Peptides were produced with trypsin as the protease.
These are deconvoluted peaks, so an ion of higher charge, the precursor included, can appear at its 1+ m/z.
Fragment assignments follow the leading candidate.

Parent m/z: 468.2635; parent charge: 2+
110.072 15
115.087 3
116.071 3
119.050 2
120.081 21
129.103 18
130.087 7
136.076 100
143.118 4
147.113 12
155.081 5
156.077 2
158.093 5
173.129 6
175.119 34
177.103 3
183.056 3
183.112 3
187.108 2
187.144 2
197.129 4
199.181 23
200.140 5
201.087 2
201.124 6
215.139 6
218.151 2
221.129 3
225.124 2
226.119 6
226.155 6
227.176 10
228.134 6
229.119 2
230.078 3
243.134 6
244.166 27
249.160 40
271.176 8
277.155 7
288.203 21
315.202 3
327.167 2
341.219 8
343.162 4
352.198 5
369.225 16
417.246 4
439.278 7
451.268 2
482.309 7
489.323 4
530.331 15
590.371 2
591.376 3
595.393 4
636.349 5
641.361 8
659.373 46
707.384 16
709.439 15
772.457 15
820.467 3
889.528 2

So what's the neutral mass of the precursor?
934.512 Da, obtained as 2 × (m/z − 1.00728).

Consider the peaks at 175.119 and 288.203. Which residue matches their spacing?
Here the gap is 113.084, a match for leucine or isoleucine (L/I) with its residue mass of 113.084.

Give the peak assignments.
[(175.119, "y1 +R"), (288.203, "y2 +L"), (417.246, "y3 +E"), (530.331, "y4 +L"), (659.373, "y5 +E"), (772.457, "y6 +L"), (277.155, "b2 +YL"), (158.093, "y1-NH3"), (271.176, "y2-NH3"), (641.361, "y5-H2O"), (249.160, "a2"), (215.139, "internal LE-CO"), (225.124, "internal LE-H2O"), (243.134, "internal LE"), (136.076, "Imm-Y")]

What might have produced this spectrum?
YLELELR, 0.99

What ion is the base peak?
m/z 136.076 is assigned as Imm-Y, that is, the immonium ion of tyrosine.

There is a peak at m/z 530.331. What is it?
The peak at m/z 530.331 is the ion y4, which here means the last 4 residues (LELR), charge 1+.

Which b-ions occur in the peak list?
b2.